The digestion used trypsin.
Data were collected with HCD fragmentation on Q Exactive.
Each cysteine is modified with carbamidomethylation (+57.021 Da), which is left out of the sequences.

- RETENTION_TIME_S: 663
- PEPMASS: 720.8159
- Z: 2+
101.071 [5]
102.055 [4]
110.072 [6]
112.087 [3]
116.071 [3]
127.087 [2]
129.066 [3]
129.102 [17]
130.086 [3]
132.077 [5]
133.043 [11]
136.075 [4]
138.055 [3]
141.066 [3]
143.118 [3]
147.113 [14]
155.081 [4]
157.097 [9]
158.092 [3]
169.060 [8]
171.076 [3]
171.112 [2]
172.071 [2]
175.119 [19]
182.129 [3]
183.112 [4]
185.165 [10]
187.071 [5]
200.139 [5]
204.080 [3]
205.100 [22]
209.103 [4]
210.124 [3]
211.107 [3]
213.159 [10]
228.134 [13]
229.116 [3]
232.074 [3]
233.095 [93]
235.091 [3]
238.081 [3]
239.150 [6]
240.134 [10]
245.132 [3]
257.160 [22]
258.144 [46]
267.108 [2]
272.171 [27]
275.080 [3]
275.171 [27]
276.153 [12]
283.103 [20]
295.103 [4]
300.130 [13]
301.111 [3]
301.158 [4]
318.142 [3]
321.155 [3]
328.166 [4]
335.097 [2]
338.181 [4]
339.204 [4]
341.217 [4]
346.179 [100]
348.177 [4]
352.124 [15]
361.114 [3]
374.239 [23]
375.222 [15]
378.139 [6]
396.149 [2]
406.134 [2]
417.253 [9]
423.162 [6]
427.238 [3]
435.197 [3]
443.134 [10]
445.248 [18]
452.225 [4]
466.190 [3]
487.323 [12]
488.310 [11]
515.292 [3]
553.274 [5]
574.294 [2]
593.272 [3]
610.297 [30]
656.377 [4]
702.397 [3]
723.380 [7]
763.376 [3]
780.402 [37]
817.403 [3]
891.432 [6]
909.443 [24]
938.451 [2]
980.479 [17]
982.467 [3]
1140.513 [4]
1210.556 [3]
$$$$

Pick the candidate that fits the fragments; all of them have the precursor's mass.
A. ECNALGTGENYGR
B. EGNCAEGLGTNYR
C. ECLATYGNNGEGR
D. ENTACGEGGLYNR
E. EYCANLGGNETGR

B fits best. b and y ions that find a matching peak: 1 for A, 12 for B, 1 for C, 2 for D and 1 for E.

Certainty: secure
Fragment assignments: a1 102.055, immonium R-NH3 112.087, immonium C(cam) 133.043, immonium Y 136.075, y1-NH3 158.092, b2-H2O 169.060, y1 175.119, b2 187.071, int. GLG 228.134, b3-H2O 283.103, b3 301.111, y2-NH3 321.155, y2 338.181, y3-NH3 435.197, b4-H2O 443.134, y3 452.225, y4 553.274, y5-NH3 593.272, y5 610.297, y6 723.380, y7-NH3 763.376, y7 780.402, y8-H2O 891.432, y8 909.443, y9 980.479, y10 1140.513